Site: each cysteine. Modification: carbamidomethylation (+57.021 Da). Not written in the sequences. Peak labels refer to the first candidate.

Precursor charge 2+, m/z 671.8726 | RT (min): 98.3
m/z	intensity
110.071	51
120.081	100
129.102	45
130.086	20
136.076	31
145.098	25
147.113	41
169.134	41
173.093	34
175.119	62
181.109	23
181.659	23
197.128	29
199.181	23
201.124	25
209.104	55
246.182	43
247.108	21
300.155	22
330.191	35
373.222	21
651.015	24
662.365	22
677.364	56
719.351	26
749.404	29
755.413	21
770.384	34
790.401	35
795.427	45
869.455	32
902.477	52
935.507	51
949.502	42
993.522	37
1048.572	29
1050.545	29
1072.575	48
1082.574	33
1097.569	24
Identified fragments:
- 147.113: y1
- 246.182: y2
- 209.104: b2
- 770.384: b7
- 869.455: b8
- 1097.569: b10
- 129.102: y1-H2O
- 130.086: y1-NH3
- 181.109: a2
- 300.155: internal EGI
- 110.071: immonium H
- 136.076: immonium Y
Top hit: HAEGIYVVIDVK, probability 90%
Molecular formula: C62H99N15O18 | Backbone bonds with an ion: 5 of 11 | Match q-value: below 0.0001 | Protein match: Small ribosomal subunit protein bS6 (rpsF, P9WH31) | Residues: 55-66 | Protein's organism: Mycobacterium tuberculosis | Observed mass: 1341.731 Da | Residues whose order the peaks leave open: H1-A2, E3-V7, I9-D10

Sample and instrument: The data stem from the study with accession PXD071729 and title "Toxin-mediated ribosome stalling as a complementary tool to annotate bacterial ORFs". Sample from Mycobacterium tuberculosis H37Rv. Digestion was done with trypsin. Spectra from Orbitrap Eclipse.